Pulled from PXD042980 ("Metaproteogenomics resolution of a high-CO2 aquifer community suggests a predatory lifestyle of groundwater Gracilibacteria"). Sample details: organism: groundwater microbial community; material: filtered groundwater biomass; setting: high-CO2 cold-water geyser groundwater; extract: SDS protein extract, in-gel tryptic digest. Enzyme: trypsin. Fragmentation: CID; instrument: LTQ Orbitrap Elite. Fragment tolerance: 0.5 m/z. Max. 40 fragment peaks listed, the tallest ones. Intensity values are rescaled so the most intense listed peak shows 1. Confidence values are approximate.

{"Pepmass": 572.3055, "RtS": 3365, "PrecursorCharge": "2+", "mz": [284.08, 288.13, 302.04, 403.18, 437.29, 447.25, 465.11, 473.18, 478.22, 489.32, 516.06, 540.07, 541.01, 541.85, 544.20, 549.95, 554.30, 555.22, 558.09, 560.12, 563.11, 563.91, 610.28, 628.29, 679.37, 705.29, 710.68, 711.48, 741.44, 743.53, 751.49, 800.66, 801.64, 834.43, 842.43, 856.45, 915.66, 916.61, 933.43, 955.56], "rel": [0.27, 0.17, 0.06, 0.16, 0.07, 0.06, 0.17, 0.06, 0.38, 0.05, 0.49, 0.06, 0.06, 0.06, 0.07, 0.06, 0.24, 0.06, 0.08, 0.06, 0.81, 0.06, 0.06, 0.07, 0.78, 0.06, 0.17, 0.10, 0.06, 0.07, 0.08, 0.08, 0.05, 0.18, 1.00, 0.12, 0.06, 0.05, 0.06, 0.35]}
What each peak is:
284.08 → b(3)-H2O
288.13 → y(2)
302.04 → b(3)
403.18 → y(3)
437.29 → a(4)
447.25 → b(4)-H2O
465.11 → b(4)
478.22 → y(7)(2+)
563.11 → prec-H2O(2+)
610.28 → b(5)-H2O
628.29 → b(5)
679.37 → y(5)
741.44 → b(6)
842.43 → y(6)
856.45 → b(7)
955.56 → y(7)
Assignment: STIYYIDIR, probability 99%
Modifications: none
Formula: C53H82N12O16
Monoisotopic mass: 1142.5972 Da
Matched intensity: 66%
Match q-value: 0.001
Measured neutral mass: 1142.596 Da